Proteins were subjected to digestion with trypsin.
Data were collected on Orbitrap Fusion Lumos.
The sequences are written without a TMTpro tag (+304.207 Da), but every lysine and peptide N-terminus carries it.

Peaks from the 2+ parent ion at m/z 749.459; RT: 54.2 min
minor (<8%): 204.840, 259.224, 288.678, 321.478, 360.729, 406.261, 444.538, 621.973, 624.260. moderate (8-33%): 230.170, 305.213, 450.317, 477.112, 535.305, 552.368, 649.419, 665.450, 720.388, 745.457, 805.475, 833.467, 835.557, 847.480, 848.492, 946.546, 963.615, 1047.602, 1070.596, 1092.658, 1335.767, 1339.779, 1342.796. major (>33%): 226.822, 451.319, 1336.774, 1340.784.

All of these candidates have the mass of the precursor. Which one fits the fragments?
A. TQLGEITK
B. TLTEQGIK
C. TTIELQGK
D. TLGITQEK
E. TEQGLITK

The answer is E, TEQGLITK. Matched b and y ions by option: 8 for A, 4 for B, 4 for C, 4 for D and 12 for E.

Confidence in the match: very strong
Ion assignments: {"305.213": "cleaved tag", "406.261": "b(1)", "451.319": "y(1)", "535.305": "b(2)", "552.368": "y(2)", "665.450": "y(3)", "720.388": "b(4)", "805.475": "a(5)", "833.467": "b(5)", "835.557": "y(5)", "946.546": "b(6)", "963.615": "y(6)", "1047.602": "b(7)", "1092.658": "y(7)"}